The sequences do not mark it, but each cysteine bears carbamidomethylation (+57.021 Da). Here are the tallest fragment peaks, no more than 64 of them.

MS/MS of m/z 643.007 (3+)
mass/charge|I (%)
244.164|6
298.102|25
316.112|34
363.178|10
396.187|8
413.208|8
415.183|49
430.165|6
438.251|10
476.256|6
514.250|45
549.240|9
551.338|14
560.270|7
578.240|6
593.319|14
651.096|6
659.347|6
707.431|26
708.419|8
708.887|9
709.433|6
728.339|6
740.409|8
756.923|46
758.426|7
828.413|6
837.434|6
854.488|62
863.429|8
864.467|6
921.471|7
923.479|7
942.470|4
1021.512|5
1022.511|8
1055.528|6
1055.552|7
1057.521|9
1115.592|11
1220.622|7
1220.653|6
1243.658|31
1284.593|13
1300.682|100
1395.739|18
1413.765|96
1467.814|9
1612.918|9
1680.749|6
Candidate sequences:
  [+27.9949]-ASEVVIGGANFFGVLGHPK, probability 0.75
  AS[+27.9949]EVVIGGANFFGVLGHPK, probability 0.10
  none of these, probability 0.15
The site of the modification is ambiguous.
From protein: Virion protein (A0A6M4B7P5) | Precursor neutral mass: 1925.999 Da
Annotated peaks (top candidate): 1300.682 is y13; 1413.765 is y14; 854.488 is y8; 415.183 is b4; 756.923 is y15^2+; 514.250 is b5; 316.112 is b3; 1243.658 is y12; 707.431 is y7; 298.102 is b3-H2O; 551.338 is y5; 1115.592 is y10; 438.251 is y4; 244.164 is y2; 1055.528 is b11-H2O

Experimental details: Proteins extracted in SDT buffer at 95°C, FASP digestion with trypsin, peptides extracted with formic acid/acetonitrile into PEG-preloaded vials; nanoLC (RSLC, 2-column, 108 min) DDA on timsTOF HT. Digestion enzyme: trypsin. Spectra were acquired on timsTOF HT.